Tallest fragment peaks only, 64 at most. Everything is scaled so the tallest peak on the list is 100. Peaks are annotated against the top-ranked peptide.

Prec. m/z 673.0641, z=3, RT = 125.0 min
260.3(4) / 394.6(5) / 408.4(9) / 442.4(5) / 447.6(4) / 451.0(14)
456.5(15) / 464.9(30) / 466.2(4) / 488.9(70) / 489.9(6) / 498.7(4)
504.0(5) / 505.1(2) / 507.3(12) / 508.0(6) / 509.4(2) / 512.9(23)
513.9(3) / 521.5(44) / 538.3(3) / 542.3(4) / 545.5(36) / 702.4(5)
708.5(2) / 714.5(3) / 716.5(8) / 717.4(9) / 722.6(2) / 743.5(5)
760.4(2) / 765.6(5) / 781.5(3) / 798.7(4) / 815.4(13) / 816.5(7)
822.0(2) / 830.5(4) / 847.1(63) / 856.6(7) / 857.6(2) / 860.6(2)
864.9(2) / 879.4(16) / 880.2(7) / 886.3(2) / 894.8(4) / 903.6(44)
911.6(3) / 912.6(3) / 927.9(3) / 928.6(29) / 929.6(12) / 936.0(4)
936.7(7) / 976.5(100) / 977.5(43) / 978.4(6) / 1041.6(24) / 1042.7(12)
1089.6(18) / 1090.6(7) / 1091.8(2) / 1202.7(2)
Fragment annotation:
y2: 260.3
y6: 716.5
y8: 976.5
y8++: 488.9
y9: 1089.6
y9++: 545.5
y10: 1202.7
y12++: 722.6
b5: 702.4
b6: 815.4
b6++: 408.4
b7: 928.6
b7++: 464.9
b8: 1041.6
b8++: 521.5
b12++: 765.6
b13++: 822.0
b7-NH3: 911.6
b6 isotope: 816.5
b7 isotope: 929.6
y8 isotope: 977.5
b8 isotope: 1042.7
y9 isotope: 1090.6
Leading candidate: FIK[Carbamidomethyl]QQLILPYLDIDIK
Conf.: 0.65
Lower-ranked matches: another sequence or form, 0.35
Measured neutral mass: 2016.170 Da

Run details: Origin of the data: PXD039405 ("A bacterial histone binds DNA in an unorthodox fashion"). The sample: organism: Bdellovibrio bacteriovorus; material: cells; extract: sucrose gradient top fraction (soluble cytosolic proteins); method: LTQ Orbitrap Velos, CID, 120 min stepped gradient. Protein cleavage by trypsin. Dissociation method: CID. Fragment m/z values are accurate only to about 0.5.